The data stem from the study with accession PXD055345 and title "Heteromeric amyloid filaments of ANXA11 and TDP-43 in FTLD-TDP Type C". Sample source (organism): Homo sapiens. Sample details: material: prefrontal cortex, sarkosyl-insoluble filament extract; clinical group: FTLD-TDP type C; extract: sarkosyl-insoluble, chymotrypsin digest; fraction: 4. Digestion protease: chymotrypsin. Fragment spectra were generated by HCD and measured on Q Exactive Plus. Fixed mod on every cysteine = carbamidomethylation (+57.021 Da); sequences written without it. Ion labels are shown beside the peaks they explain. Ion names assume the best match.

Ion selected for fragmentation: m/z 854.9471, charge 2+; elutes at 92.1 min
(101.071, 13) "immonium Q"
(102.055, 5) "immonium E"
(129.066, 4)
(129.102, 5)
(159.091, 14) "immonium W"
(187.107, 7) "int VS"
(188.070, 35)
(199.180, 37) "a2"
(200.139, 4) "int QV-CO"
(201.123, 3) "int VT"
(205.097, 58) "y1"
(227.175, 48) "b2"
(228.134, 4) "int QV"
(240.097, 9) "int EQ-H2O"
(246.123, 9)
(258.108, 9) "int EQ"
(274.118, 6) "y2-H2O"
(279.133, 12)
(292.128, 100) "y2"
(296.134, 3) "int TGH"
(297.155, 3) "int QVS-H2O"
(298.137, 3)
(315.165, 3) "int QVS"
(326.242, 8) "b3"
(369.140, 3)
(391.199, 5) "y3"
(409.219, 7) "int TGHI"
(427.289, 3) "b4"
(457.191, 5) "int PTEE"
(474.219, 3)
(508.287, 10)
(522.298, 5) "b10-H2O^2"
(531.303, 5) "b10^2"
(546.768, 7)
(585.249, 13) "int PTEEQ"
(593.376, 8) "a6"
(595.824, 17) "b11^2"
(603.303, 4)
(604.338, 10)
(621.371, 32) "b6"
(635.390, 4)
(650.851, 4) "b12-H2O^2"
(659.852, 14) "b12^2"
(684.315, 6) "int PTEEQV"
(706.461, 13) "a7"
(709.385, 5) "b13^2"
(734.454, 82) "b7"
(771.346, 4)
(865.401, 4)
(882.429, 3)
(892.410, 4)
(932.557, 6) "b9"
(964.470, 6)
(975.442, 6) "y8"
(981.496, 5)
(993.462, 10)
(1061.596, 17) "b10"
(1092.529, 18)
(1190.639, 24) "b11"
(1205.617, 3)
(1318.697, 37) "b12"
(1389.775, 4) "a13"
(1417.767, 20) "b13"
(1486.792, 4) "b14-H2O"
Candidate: LLVTGHIPTEEQVSW
Confidence: near certain, 99%
PTMs: none
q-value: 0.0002
Source protein: Citrate synthase, mitochondrial (CS, O75390)
Protein positions: 122-136
Species: Homo sapiens
Order taken from the database: G5-H6, P8-T9